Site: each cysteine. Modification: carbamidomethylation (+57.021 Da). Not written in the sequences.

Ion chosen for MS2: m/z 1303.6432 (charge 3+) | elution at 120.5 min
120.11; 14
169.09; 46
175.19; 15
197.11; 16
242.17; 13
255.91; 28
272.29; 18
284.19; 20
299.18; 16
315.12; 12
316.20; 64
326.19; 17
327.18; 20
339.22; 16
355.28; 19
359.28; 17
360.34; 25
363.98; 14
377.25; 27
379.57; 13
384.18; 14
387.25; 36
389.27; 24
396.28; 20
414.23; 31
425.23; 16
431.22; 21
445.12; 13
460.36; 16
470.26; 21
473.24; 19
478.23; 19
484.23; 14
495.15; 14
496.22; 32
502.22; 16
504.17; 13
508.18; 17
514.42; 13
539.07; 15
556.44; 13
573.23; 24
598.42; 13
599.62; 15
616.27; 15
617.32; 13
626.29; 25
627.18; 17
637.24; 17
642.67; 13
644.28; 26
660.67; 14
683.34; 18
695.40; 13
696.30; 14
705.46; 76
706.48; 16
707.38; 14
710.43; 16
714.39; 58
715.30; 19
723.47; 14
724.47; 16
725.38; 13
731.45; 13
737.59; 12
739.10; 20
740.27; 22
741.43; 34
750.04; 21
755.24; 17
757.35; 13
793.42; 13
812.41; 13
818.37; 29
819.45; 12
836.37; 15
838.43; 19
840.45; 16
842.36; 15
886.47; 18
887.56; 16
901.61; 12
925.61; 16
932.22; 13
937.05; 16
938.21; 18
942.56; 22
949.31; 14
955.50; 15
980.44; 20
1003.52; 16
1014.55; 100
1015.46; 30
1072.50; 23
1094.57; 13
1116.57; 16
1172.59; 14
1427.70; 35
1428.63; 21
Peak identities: 175.19 (y1 +R); 377.25 (y3 +SD); 478.23 (y4 +T); 705.46 (y7 +GGL); 818.37 (y8 +I); 1014.55 (y10 +PV); 1172.59 (y12 +GT); 1427.70 (y15 +PGT); 714.39 (y15++); 750.04 (y16++ +A); 242.17 (b2 +QI); 644.28 (b6); 741.43 (b7 +P); 840.45 (b8 +V); 1003.52 (b9 +Y); 1116.57 (b10 +L); 495.15 (b5-H2O); 496.22 (b5-NH3); 626.29 (b6-H2O); 120.11 (Imm-F); 706.48 (y7 isotope); 819.45 (y8 isotope); 1015.46 (y10 isotope); 1428.63 (y15 isotope)
Matches: {"QIVGDMPVYLTFDIDCLDPAFAPGTGTPVIGGLTSDR": "90%"}
Elemental formula: C174H270N42O56S2; Calculated mass: 3907.9012 Da; Matched intensity: 33%; Bond coverage: 15 of 36; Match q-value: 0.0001; Residues the ladder does not order: Q1-I2, V3-M6, T11-F21, P23-T25, G26-T27, P28-V29, G31-L33, S35-D36

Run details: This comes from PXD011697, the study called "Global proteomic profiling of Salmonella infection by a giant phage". Sample origin: Salmonella phage SPN3US. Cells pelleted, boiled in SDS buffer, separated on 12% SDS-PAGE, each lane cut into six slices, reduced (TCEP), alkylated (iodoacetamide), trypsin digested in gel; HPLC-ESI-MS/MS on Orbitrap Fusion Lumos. Conditions of this sample: material: cells; medium: M9CA medium with glucose. Proteins were proteolysed with trypsin. The instrument used was Orbitrap Fusion Lumos. Fragments were measured at unit resolution, so match them within 0.5 m/z.